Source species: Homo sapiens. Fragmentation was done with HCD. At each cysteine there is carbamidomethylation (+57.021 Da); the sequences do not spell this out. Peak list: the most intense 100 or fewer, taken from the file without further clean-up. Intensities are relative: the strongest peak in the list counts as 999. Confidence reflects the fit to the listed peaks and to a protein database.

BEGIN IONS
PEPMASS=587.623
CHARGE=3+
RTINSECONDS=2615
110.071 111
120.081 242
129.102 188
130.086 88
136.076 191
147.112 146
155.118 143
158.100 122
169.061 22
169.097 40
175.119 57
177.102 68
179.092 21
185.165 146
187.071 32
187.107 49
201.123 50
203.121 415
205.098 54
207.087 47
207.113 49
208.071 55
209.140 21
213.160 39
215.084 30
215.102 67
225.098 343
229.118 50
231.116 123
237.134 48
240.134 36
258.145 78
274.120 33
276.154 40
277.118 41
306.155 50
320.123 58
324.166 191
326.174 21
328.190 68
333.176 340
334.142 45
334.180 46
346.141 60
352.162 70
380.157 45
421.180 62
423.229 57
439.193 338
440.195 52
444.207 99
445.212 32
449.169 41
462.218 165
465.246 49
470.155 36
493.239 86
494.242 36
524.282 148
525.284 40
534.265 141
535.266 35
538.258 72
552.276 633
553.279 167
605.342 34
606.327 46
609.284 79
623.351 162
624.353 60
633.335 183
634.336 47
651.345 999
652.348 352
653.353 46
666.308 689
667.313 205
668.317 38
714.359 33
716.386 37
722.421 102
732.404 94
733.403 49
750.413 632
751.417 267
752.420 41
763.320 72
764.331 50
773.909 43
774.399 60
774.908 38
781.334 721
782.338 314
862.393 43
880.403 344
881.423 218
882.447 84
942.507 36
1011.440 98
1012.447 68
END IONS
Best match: SHVDLVVMVDGFEGEK
Est. probability: 0.99
Modifications: none
Theoretical neutral mass: 1759.8451 Da
Matched intensity: 85%
Bond coverage: 14 of 15
From protein: Serine--tRNA ligase, cytoplasmic (SARS1, P49591)
Taxon: Homo sapiens
Neutral mass: 1759.847 Da
Marked peaks: 110.071 [imm. H], 120.081 [imm. F], 129.102 [y1-H2O], 130.086 [y1-NH3], 147.112 [y1], 169.061 [EG-H2O internal], 177.102 [GF-CO internal], 185.165 [LV-CO internal], 187.071 [EG internal], 187.107 [VD-CO internal], 201.123 [DL-CO internal], 203.121 [VM-CO internal], 205.098 [GF internal], 207.087 [b2-H2O], 209.140 [HV-CO internal], 213.160 [LV internal], 215.102 [VD internal], 225.098 [b2], 229.118 [DL internal], 231.116 [VM internal], 237.134 [HV internal], 258.145 [y2-H2O], 276.154 [y2], 277.118 [FE internal], 306.155 [b3-H2O], 320.123 [DGF internal], 324.166 [b3], 326.174 [b6++], 333.176 [y3], 334.180 [y3 isotope], 346.141 [MVD internal], 352.162 [HVD internal], 421.180 [b4-H2O], 439.193 [b4], 440.195 [b4 isotope], 444.207 [y4-H2O], 445.212 [VMVD internal], 462.218 [y4], 465.246 [HVDL internal], 524.282 [a5], 525.284 [a5 isotope], 534.265 [b5-H2O], 535.266 [b5-H2O isotope], 552.276 [b5], 553.279 [b5 isotope], 609.284 [y5], 623.351 [a6], 624.353 [a6 isotope], 633.335 [b6-H2O], 634.336 [b6-H2O isotope], 651.345 [b6], 652.348 [b6 isotope], 653.353 [b6 2nd isotope], 666.308 [y6], 667.313 [y6 isotope], 668.317 [y6 2nd isotope], 722.421 [a7], 732.404 [b7-H2O], 733.403 [b7-H2O isotope], 750.413 [b7], 751.417 [b7 isotope], 752.420 [b7 2nd isotope], 763.320 [y7-H2O], 781.334 [y7], 782.338 [y7 isotope], 862.393 [y8-H2O], 880.403 [y8], 1011.440 [y9], 1012.447 [y9 isotope]